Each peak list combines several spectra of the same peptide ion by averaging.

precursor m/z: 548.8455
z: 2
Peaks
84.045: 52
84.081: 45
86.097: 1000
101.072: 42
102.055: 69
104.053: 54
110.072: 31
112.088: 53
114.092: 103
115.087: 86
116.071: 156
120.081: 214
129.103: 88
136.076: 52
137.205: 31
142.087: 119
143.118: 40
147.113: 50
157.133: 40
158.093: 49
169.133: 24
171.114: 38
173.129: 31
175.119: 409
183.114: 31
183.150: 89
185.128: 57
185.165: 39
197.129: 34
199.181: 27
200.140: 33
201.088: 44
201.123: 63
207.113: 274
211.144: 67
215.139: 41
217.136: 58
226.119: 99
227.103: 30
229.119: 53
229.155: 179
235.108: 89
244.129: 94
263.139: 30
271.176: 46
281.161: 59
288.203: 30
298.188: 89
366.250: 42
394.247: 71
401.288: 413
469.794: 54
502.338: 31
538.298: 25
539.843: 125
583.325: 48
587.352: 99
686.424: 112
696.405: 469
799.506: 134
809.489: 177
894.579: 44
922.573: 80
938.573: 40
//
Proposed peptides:
1) [Acetyl]-VRLVADLIR - very strong, 99%
PTMs: acetylation on the N-terminus | Calculated monoisotopic mass: 1095.6764 Da | Share of listed intensity explained: 61%
Annotated peaks: 86.10 (immonium L/I), 112.09 (immonium R-17), 114.09 (a1), 142.09 (b1), 143.12 (internal-VA-28), 158.09 (y1-17), 171.11 (internal-VA), 175.12 (y1), 201.12 (internal-DL-28), 229.12 (internal-DL), 271.18 (y2-17), 281.16 (b2-17), 288.20 (y2), 298.19 (b2), 394.25 (b3-17), 401.29 (y3), 469.79 (y8-17^2), 539.84 (parent-18^2), 587.35 (y5), 686.42 (y6), 696.41 (b6), 799.51 (y7), 809.49 (b7), 894.58 (a8), 922.57 (b8), 938.57 (y8-17)

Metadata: The sample under study is from Escherichia coli. Fragmentation technique: HCD.